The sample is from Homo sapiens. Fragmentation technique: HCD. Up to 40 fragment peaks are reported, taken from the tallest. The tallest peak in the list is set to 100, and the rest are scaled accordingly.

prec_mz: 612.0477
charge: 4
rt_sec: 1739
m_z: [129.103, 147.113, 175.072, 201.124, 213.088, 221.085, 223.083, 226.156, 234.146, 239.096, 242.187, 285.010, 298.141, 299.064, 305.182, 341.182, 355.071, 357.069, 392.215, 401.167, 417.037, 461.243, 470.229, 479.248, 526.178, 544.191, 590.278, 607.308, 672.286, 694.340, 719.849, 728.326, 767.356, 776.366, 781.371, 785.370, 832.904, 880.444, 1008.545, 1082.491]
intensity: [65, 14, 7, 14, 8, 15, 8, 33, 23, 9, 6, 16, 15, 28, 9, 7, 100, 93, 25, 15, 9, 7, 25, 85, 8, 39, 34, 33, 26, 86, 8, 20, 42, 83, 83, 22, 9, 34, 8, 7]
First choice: PKDEPAELKPDSEDLSSQSSASK - very high, 99%
Molecular formula: C101H165N27O43 | Matched intensity: 67% | Taxon: Homo sapiens
Annotation:
y1	147.113
y2	234.146
y3	305.182
y4	392.215
y5	479.248
y6	607.308
y7	694.340
y8	781.371
b2	226.156
b3	341.182
b4	470.229
b7	767.356
b8	880.444
b9	1008.545
b14^2	776.366
b15^2	832.904
y1-H2O	129.103
y5-H2O	461.243
y6-NH3	590.278
internal SS	175.072
internal LS	201.124
internal PD	213.088
internal LK	242.187
internal EPA	298.141
internal PDSED	544.191